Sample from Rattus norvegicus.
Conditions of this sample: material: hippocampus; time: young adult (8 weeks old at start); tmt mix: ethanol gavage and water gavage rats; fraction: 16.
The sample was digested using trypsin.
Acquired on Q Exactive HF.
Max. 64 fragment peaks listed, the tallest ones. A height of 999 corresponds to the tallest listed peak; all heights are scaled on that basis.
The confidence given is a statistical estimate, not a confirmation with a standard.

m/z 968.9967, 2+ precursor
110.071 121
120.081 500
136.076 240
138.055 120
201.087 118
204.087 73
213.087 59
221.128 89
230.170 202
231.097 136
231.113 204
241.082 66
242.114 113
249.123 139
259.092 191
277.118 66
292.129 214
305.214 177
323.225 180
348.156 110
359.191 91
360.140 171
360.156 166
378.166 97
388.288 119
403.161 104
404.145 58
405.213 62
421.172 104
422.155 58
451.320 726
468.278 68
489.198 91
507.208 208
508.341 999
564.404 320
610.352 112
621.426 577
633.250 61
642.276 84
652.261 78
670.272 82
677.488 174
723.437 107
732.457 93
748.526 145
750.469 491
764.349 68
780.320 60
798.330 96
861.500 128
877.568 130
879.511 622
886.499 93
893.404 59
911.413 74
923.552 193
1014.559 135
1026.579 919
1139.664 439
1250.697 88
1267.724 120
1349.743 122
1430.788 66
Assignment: FTEEYQLFEELGK(tmtpro), probability 99%
PTMs: a TMTpro tag on K13; Calculated mass: 1935.9791 Da; Error: -0.1 ppm; Explained intensity: 75%; Order taken from the database: F1-T2
Interpreted peaks: 508.34 (y2) | 1026.58 (y6) | 451.32 (y1) | 879.51 (y5) | 621.43 (y3) | 120.08 (imm(F)) | 750.47 (y4) | 1139.66 (y7) | 136.08 (imm(Y)) | 292.13 (internal YQ) | 507.21 (b4) | 231.11 (b2-H2O) | 259.09 (internal EE) | 305.21 (tag ion) | 360.14 (internal TEE) | 360.16 (b3-H2O) | 249.12 (b2) | 231.10 (internal TE) | 861.50 (y5-H2O) | 1267.72 (y8) | 403.16 (internal EYQ-H2O) | 421.17 (internal EYQ) | 378.17 (b3) | 798.33 (b6) | 732.46 (y4-H2O) | 489.20 (b4-H2O) | 221.13 (a2) | 1250.70 (y8-NH3) | 642.28 (a5) | 670.27 (b5) | 652.26 (b5-H2O) | 911.41 (b7) | 277.12 (internal FE) | 1430.79 (y9) | 241.08 (internal EE-H2O) | 405.21 (internal YQL) | 780.32 (b6-H2O) | 893.40 (b7-H2O) | 213.09 (internal TE-H2O) | 404.15 (internal EEY-H2O) | 422.16 (internal EEY)